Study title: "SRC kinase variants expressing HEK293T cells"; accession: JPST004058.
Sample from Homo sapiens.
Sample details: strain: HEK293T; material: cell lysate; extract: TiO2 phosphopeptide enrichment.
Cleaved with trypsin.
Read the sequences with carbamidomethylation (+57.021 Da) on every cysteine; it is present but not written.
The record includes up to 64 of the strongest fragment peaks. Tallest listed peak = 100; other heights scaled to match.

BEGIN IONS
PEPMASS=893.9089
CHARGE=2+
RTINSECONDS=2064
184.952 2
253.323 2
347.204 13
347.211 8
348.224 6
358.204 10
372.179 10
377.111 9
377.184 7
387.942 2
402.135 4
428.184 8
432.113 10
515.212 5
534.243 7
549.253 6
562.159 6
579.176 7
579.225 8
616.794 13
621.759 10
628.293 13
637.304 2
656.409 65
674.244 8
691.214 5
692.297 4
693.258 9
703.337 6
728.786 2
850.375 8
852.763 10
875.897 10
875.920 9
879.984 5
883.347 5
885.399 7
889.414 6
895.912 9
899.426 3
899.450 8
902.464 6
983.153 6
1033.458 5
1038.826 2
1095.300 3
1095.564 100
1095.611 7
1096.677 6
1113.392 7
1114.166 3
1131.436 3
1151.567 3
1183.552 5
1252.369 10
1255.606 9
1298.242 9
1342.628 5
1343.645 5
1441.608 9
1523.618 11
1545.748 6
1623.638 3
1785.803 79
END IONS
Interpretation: EISDSCPVY(ph)PVITAR
ID confidence: 90%
Molecular formula: C74H120N19O28PS; Monoisotopic mass: 1785.8009 Da; Precursor mass error: +1.3 ppm; Share of listed intensity explained: 36%; Source protein: Zinc finger protein 106 (ZNF106, Q9H2Y7); Position in protein: 1233-1247; Order not shown by the fragments: E1-D4, P7-V8, P10-I12, T13-R15
Annotation: 347.204 y3, 628.293 y10++, 656.409 y6, 674.244 b6-H2O, 885.399 precursor-NH3++, 899.450 y7, 1095.564 y9, 1113.392 b9-H2O, 1255.606 y10, 1342.628 y11